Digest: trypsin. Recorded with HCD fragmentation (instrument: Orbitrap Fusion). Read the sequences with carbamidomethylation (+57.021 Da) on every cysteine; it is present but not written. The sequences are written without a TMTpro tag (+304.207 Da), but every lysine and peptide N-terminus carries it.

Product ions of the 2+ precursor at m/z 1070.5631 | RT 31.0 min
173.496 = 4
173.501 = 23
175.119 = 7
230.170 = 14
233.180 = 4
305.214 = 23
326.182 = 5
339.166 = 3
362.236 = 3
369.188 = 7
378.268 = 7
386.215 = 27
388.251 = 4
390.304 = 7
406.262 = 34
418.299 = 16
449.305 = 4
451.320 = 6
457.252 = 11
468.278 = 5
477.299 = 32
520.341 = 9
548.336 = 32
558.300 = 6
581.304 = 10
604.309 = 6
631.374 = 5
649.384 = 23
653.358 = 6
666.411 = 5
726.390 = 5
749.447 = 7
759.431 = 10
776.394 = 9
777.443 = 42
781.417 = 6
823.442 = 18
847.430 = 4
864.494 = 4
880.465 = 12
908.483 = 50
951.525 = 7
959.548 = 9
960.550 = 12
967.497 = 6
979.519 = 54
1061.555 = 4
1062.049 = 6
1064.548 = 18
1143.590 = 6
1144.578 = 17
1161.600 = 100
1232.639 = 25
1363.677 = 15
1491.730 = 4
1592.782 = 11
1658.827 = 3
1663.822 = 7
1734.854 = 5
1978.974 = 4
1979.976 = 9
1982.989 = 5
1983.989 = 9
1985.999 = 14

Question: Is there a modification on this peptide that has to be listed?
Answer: No, there is none to report.

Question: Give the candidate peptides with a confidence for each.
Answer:
1. TAATQMAPPSGPPATAPGGR (0.99)

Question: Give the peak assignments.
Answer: 1161.600: y13, 979.519: b7, 908.483: b6, 777.443: b5, 406.262: b1, 548.336: b3, 477.299: b2, 386.215: y4, 1232.639: y14, 305.214: whole tag, 649.384: b4, 1064.548: y12, 823.442: y9, 1144.578: y13-NH3, 1363.677: y15, 880.465: y10, 1592.782: y17, 457.252: y5, 759.431: b5-H2O, 581.304: y13++, 520.341: a3, 369.188: y4-NH3, 175.119: y1, 951.525: a7, 1663.822: y18, 378.268: a1, 749.447: a5, 1143.590: y13-H2O, 1062.049: precursor-NH3++, 558.300: y6, 967.497: y11, 631.374: b4-H2O, 726.390: y8, 1734.854: y19, 449.305: a2, 1491.730: y16, 1061.555: precursor-H2O++, 339.166: int PPSG

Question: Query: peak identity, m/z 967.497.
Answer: m/z 967.497 is identified as y11, representing the last 11 residues (SGPPATAPGGR), charge 1+.